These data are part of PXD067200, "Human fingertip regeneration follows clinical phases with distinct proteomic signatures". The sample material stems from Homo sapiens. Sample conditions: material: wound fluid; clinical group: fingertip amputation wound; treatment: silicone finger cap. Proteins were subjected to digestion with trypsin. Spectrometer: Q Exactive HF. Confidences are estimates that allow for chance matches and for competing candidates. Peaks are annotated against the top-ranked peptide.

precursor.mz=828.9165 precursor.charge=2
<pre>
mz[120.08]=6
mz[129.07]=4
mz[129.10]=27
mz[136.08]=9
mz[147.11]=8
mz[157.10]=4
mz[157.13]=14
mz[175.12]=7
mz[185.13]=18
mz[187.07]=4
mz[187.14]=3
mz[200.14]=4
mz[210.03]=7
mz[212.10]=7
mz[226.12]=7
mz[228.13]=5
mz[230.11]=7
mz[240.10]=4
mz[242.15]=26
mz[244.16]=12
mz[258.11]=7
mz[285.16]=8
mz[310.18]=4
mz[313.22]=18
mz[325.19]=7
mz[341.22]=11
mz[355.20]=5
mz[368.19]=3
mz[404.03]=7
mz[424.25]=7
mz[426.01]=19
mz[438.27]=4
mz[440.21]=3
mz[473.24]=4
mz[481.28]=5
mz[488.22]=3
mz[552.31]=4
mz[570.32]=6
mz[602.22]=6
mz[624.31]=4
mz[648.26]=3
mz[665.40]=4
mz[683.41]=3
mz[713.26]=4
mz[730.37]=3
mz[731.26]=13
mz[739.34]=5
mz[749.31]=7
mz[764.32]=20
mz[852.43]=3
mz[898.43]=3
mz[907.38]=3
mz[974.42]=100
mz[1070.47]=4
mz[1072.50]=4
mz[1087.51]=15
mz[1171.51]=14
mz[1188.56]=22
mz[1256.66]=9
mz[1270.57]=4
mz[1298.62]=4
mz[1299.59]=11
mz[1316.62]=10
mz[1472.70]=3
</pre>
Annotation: 147.11: y1; 244.16: y2; 648.26: y5; 749.31: y6; 974.42: y8; 1087.51: y9; 1188.56: y10; 1316.62: y11; 1472.70: y13; 185.13: b2; 242.15: b3; 341.22: b4; 570.32: b6; 683.41: b7; 129.10: y1-H2O; 355.20: y3-H2O; 1070.47: y9-NH3; 1299.59: y11-NH3; 552.31: b6-H2O; 665.40: b7-H2O; 157.13: a2; 313.22: a4; 157.10: internal GV; 200.14: internal VQ-CO; 212.10: internal QT-H2O; 226.12: internal PQ; 228.13: internal VQ; 230.11: internal QT; 285.16: internal GVQ; 731.26: internal PQTC[+57.0215]DE
Possible sequences:
1. ALGVQTLPQTC[+57.0215]DEPK [very strong]
PTMs: carbamidomethylation on C11; Theoretical neutral mass: 1655.8189 Da; Mass error: -0.3 ppm; Species: Homo sapiens; Specificity: one end was not made by the enzyme; Residues whose order the peaks leave open: A1-L2, P8-Q9, C11-E13